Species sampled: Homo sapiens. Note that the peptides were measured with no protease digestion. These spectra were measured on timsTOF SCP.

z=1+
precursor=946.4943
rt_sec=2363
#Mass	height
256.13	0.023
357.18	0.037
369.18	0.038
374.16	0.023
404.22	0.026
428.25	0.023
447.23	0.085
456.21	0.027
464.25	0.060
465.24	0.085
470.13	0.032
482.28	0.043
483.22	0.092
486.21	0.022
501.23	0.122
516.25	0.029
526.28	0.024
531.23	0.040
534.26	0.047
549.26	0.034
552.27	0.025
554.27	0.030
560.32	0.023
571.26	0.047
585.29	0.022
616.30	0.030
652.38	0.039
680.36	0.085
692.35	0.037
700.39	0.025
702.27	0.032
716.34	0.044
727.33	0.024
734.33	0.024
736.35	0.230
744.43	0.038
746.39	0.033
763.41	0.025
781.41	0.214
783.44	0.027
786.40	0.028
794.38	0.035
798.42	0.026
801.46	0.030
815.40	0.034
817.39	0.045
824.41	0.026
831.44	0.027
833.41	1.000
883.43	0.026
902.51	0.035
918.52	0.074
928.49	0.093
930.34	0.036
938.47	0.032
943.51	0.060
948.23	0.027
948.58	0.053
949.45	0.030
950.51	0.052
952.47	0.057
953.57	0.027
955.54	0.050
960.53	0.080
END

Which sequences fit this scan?
IPPSSPTTF, 99%

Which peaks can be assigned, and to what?
465.24 [y4], 552.27 [y5], 736.35 [y7], 833.41 [y8], 680.36 [b7], 781.41 [b8], 447.23 [y4-H2O], 534.26 [y5-H2O], 815.40 [y8-H2O], 464.25 [b5-H2O], 763.41 [b8-H2O], 928.49 [precursor-H2O], 369.18 [PPSS internal]

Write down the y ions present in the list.
y4, y5, y7 and y8.